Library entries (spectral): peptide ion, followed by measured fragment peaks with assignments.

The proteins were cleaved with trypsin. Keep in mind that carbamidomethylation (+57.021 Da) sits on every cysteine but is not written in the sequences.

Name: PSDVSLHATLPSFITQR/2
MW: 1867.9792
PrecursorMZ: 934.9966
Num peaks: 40
175.1191 151 y1
209.1027 67 int HA
282.1089 63 b3-H2O
300.1188 506 b3
332.1616 49 int PSF
338.1824 64 int SLH
371.1931 224 a4
399.1872 212 b4
404.2234 196 y3
409.2220 38 int SLHA
451.1845 44
468.2034 54 b5-H2O
482.2239 80
486.2187 225 b5
553.3035 43
571.3143 79
581.2949 212 b6-H2O
583.2991 50
599.3062 76 b6
708.3621 160
736.3636 359 b7
779.4185 41
807.3947 299 b8
848.4648 999 y7
890.4288 63 b9-H2O
908.4498 177 b9
961.5476 352 y8
1003.5198 130 b10-H2O
1021.5355 127 b10
1022.5223 50
1062.5986 719 y9
1115.6132 53 y10-H2O
1133.6321 978 y10
1252.7003 49
1253.7225 47
1270.6885 803 y11
1383.7625 138 y12
1384.7877 150
1470.8096 150 y13
1471.8170 207 y13 M+1
Assignment confidence: secure, 99%

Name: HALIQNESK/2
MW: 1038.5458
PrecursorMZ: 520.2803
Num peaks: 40
84.0809 80 imm K-NH3
86.0967 73 imm L/I
89.0599 87
91.0575 119
110.0714 337 imm H
129.1021 107 y1-H2O
130.0862 48 y1-NH3
133.0860 76
138.0665 29
147.1129 129 y1
149.0452 78
167.0555 385
168.0564 43
177.1119 32
181.1083 120 a2
204.1343 61
209.1032 270 b2
217.1075 42
223.0632 62
225.0427 49
234.1453 94 y2
239.0947 93
258.1449 43
276.1546 34
281.0507 80
299.0615 999
301.0588 177
304.1769 62 b3-H2O
322.1878 52 b3
344.9767 192
346.9756 59
359.0279 91
361.0272 41
415.0368 147
417.0343 47
435.2707 70 b4
477.2306 31 y4
718.3703 45 y6
831.4528 92 y7
902.4965 62 y8
Assignment confidence: secure, 99%

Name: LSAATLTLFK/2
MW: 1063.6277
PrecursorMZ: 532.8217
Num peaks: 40
74.0601 37 imm T
84.0445 24
84.0808 42 imm K-NH3
86.0964 999 imm L/I
87.0554 14
89.0599 29
110.0713 38
115.0755 25
115.0866 15
120.0808 133 imm F
125.1072 41
129.1023 54 y1-H2O
130.0865 25 y1-NH3
131.0816 39 int SA-CO
133.0858 51
136.0759 40
147.1126 55 y1
155.1180 37
157.1342 14
159.0763 42 int SA
173.1286 178 a2
183.1126 131 b2-H2O
187.1444 23 int TL-CO
200.1396 40
201.1233 120 b2
215.1387 34 int TL
254.1496 89 b3-H2O
272.1605 28 b3
294.1812 63 y2
369.2140 24
407.2636 45 y3
440.2515 26
508.3125 63 y4
535.3254 23
621.3957 36 y5
640.3672 14 b7-H2O
722.4446 67 y6
793.4802 87 y7
864.5192 84 y8
951.5527 51 y9
Assignment confidence: secure, 99%

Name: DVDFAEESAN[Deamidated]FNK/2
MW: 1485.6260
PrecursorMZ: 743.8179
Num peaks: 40
120.0806 294 imm F
127.0865 70
129.1021 224 y1-H2O
130.0860 55 y1-NH3
133.0429 256
147.1126 133 y1
178.0650 92
187.1075 999 a2
191.1175 50
201.0866 79 int AE
215.1025 463 b2
226.1183 69
235.1076 316 int DF-CO
242.1501 95
245.1285 66
259.1764 55
261.1555 244 y2
263.1016 168 int DF
289.0956 191
330.1291 562 b3
334.1404 85 int DFA
402.1801 73
408.2241 286 y3
449.1934 105
523.2509 257 y4
594.2874 103 y5
612.2531 174
681.3165 129 y6
711.3194 66
810.3555 168 y7
858.3890 57
921.3880 63 y8-H2O
939.4053 188 y8
955.4442 571
958.4396 53
1010.4415 243 y9
1083.4917 65
1084.4983 68
1157.5205 84
1272.5306 95 y11
Assignment confidence: secure, 99%

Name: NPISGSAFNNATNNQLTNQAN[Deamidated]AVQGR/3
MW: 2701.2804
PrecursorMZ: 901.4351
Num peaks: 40
195.0768 52 b2-NH3
212.1032 219 b2
216.0976 156 int TN
226.0824 64
232.1401 615 y2
243.1090 140 int NQ
266.1500 132
307.1765 74 b3-H2O
308.1605 353 b3-NH3
325.1876 563 b3
343.1716 65 y3-NH3
357.1498 51 int NNQ
360.1986 791 y3
412.2183 203 b4
452.2144 54 b5-NH3
459.2674 341 y4
530.3055 611 y5
556.2714 76 b6
609.2999 193 b7-H2O
627.3093 139 b7
644.3487 61
645.3330 481 y6
716.3736 554 y7
756.3676 54 b8-H2O
757.3492 71 b8-NH3
774.3803 141 b8
844.4260 370 y8
888.4207 69 b9
941.4379 134 y9-NH3
958.4760 543 y9
1042.5033 149
1058.5154 58
1059.5195 999 y10
1073.4846 61
1074.5082 57
1156.5739 63
1172.6121 489 y11
1300.6599 52 y12
1414.6904 53 y13
1629.7942 51 y15
Assignment confidence: secure, 99%

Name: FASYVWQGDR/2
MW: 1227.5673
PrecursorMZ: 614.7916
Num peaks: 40
85.0843 18
86.0965 236
87.0556 17
103.0540 19
120.0808 999 imm F
129.1022 162
130.0863 37
136.0756 172 imm Y
147.1125 57
159.0762 20 int AS
159.0916 50 imm W
175.1189 175 y1
183.1132 19
185.1648 99
191.1177 447 a2
200.1392 39
213.1593 45
219.1127 300 b2
223.1071 160 int SY-CO
228.1355 22
251.1021 95 int SY
288.1349 127 b3-H2O
288.2025 54
304.1296 20
306.1451 116 b3
310.1752 20
327.2045 37
347.1662 90 y3
350.1725 23 int SYV
423.2005 37
451.1963 38 b4-H2O
475.2274 113 y4
626.2669 19
661.3026 423 y5
760.3724 319 y6
790.3892 39
923.4417 105 y7
1010.4702 314 y8
1081.5012 55 y9
1082.4840 40
Assignment confidence: secure, 99%